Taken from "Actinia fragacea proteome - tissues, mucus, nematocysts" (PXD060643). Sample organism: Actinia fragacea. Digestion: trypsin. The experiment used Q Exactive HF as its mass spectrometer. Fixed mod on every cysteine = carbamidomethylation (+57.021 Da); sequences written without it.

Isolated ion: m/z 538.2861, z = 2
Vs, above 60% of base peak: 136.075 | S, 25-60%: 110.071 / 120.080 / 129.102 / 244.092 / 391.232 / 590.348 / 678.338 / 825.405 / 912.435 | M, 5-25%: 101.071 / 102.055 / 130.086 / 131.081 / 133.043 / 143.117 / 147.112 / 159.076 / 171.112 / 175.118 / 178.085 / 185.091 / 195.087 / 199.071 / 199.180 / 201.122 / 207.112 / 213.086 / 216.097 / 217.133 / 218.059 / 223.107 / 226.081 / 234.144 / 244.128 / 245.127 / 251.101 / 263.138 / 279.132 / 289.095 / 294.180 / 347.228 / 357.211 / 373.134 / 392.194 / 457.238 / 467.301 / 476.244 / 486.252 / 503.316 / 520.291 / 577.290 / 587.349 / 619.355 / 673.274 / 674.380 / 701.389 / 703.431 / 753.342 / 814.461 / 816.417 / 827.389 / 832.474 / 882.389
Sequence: NEEISGVISK
Estimated confidence: 99%
Also possible: -
Chemical formula: C45H78N12O18
Precursor mass error: +1.8 ppm
Matched intensity: 30%
Backbone bonds with an ion: 7 of 9
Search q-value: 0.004
Observed mass: 1074.558 Da
Order taken from the database: N1-E2, G6-V7
Annotated peaks:
* 147.112 = y1+
* 234.144 = y2+
* 347.228 = y3+
* 503.316 = y5+
* 590.348 = y6+
* 703.431 = y7+
* 832.474 = y8+
* 244.092 = b2+
* 373.134 = b3+
* 129.102 = y1-H2O+
* 130.086 = y1-NH3+
* 814.461 = y8-H2O+
* 226.081 = b2-H2O+
* 912.435 = b9-NH3+
* 216.097 = a2+
* 244.128 = int SGV
* 357.211 = int ISGV
* 102.055 = immonium E